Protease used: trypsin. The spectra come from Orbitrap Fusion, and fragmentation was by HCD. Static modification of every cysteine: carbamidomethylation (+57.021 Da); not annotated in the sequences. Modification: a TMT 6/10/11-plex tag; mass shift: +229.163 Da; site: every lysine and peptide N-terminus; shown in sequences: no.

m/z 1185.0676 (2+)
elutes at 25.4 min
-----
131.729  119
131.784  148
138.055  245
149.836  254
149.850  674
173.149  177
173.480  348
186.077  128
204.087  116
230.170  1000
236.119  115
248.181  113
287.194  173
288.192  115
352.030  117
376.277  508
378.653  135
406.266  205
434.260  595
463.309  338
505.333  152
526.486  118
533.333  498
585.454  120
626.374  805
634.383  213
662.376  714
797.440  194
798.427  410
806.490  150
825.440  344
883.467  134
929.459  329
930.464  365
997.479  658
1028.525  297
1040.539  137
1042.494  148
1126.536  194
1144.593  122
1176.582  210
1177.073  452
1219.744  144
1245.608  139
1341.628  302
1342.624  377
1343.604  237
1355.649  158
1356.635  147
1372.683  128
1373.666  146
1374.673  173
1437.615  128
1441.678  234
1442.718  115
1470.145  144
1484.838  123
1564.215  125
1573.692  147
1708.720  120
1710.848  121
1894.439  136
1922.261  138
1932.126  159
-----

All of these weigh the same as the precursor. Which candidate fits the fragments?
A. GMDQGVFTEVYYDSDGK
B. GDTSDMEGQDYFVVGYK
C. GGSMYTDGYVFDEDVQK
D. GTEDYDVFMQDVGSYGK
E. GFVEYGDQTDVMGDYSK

Selected: E, GFVEYGDQTDVMGDYSK.

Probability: 0.90
Explained peaks: 230.170 (cleaved tag), 287.194 (b1), 376.277 (y1), 406.266 (a2), 434.260 (b2), 463.309 (y2), 505.333 (a3), 533.333 (b3), 626.374 (y3), 634.383 (a4), 662.376 (b4), 797.440 (a5), 798.427 (y5), 825.440 (b5), 929.459 (y6), 930.464 (y6 M+1), 997.479 (b7), 1028.525 (y7), 1126.536 (y8-NH3), 1176.582 (p-NH3++), 1177.073 (p-NH3++ M+1), 1341.628 (b10), 1342.624 (b10 M+1), 1355.649 (y10-NH3), 1372.683 (y10)